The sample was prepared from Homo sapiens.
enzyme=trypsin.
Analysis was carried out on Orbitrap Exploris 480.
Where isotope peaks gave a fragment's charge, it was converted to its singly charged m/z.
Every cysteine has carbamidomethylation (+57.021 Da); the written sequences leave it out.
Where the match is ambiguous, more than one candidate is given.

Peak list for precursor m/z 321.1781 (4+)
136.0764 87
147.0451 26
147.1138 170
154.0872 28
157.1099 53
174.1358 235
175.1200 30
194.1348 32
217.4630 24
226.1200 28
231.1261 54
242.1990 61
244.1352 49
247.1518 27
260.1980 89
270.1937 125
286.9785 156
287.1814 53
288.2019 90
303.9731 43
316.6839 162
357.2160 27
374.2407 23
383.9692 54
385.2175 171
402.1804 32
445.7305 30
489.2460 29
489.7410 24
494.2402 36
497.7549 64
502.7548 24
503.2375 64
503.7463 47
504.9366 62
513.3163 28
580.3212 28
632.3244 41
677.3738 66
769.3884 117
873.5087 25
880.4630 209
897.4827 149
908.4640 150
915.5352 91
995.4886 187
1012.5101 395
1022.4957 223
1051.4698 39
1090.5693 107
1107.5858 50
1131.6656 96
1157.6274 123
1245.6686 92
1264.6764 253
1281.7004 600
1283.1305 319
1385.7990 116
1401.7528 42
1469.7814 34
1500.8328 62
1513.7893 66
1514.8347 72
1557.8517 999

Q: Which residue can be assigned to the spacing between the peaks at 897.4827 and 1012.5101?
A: The match is asparagine (N) with deamidation: gap 115.0274, residue mass 115.0269.

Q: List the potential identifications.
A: RLN(deam)KHEENLK
P(correct): 99%
Other candidates: none found

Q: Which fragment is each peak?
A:
m/z 1281.7004: precursor
m/z 1012.5101: y8
m/z 1022.4957: b8
m/z 880.4630: y7-17
m/z 995.4886: y8-17
m/z 385.2175: b3
m/z 147.1138: y1
m/z 316.6839: b5-18(2+)
m/z 908.4640: b7
m/z 897.4827: y7
m/z 270.1937: b2
m/z 769.3884: y6
m/z 260.1980: y2
m/z 503.2375: b8-17(2+)
m/z 497.7549: y8-18(2+)
m/z 242.1990: a2
m/z 1107.5858: y9-18
m/z 632.3244: y5
m/z 445.7305: b7-18(2+)
m/z 513.3163: b4
m/z 357.2160: y3-17
m/z 502.7548: b8-18(2+)
m/z 217.4630: b5(3+)
m/z 374.2407: y3